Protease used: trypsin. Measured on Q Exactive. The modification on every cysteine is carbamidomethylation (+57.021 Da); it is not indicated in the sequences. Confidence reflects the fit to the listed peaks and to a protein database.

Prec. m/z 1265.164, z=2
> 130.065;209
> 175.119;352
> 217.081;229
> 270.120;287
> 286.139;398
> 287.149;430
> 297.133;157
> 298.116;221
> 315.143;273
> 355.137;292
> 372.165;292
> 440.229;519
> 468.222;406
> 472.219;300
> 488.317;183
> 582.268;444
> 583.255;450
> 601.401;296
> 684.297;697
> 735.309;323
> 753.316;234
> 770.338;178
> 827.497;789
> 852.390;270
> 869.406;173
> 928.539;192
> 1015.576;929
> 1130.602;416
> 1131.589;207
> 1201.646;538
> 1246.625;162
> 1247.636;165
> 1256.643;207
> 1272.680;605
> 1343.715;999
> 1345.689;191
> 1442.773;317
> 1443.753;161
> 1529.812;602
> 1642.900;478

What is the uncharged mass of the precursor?
In daltons, 2528.313, from (m/z − 1.00728) × 2.

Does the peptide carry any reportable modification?
None to report.

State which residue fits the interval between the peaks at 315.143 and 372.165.
The match is glycine (G): gap 57.022, residue mass 57.021.

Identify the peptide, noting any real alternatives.
QWGLDTSVLSVAAADSTPELSILR (near certain)

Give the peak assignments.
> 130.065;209 [unassigned]
> 175.119;352 [y1]
> 217.081;229 [internal DT]
> 270.120;287 [unassigned]
> 286.139;398 [internal GLD]
> 287.149;430 [a2]
> 297.133;157 [b2-H2O]
> 298.116;221 [b2-NH3]
> 315.143;273 [b2]
> 355.137;292 [b3-NH3]
> 372.165;292 [b3]
> 440.229;519 [unassigned]
> 468.222;406 [b4-NH3]
> 472.219;300 [internal WGLD]
> 488.317;183 [y4]
> 582.268;444 [b5-H2O]
> 583.255;450 [b5-NH3]
> 601.401;296 [y5]
> 684.297;697 [b6-NH3]
> 735.309;323 [unassigned]
> 753.316;234 [unassigned]
> 770.338;178 [b7-H2O]
> 827.497;789 [y7]
> 852.390;270 [unassigned]
> 869.406;173 [b8-H2O]
> 928.539;192 [y8]
> 1015.576;929 [y9]
> 1130.602;416 [y10]
> 1131.589;207 [unassigned]
> 1201.646;538 [y11]
> 1246.625;162 [unassigned]
> 1247.636;165 [unassigned]
> 1256.643;207 [parent-NH3++]
> 1272.680;605 [y12]
> 1343.715;999 [y13]
> 1345.689;191 [unassigned]
> 1442.773;317 [y14]
> 1443.753;161 [unassigned]
> 1529.812;602 [y15]
> 1642.900;478 [y16]

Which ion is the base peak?
The ion y13 accounts for m/z 1343.715: the last 13 residues (AAADSTPELSILR), charge 1+.

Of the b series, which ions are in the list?
b2 and b3.